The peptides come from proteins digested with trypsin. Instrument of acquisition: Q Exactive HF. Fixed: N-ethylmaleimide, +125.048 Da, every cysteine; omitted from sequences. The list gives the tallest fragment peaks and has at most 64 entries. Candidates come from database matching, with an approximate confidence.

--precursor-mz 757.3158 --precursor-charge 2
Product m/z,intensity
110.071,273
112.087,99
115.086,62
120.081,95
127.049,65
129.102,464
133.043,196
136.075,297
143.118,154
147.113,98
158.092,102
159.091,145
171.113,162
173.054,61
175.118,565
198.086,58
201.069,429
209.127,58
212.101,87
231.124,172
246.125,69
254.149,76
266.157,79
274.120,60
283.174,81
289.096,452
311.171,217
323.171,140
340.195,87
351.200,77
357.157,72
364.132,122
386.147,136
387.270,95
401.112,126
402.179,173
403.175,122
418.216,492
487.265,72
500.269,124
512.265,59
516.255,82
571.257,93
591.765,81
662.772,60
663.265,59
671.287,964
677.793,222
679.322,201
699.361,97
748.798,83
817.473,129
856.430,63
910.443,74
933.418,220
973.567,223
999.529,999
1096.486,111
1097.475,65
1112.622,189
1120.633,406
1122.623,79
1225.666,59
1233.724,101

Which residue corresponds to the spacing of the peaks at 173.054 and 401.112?
The residue matching the gap of 228.058 is cysteine (C) with N-ethylmaleimide, residue mass 228.057.

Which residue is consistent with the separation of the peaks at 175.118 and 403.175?
It works out to 228.057, which fits cysteine (C) with N-ethylmaleimide (residue mass 228.057).

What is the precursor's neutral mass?
In daltons, 1512.617, from (m/z − 1.00728) × 2.

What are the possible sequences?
{"GDCYDRYLCR": "99%"}

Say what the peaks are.
R-NH3 immonium	112.087
Y immonium	136.075
y1-NH3	158.092
b2	173.054
y1	175.118
y2-NH3	386.147
b3	401.112
y2	403.175
y5 2+	418.216
y3	516.255
y8-NH3 2+	662.772
y8 2+	671.287
y4	679.322
precursor-NH3 2+	748.798
y6-NH3	933.418
y7-NH3	1096.486

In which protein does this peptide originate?
NADH dehydrogenase [ubiquinone] iron-sulfur protein 2, mitochondrial (Ndufs2, Q641Y2), residues 324 to 333.

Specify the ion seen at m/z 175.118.
Peak m/z 175.118 -> y1: the last residue (R), charge 1+.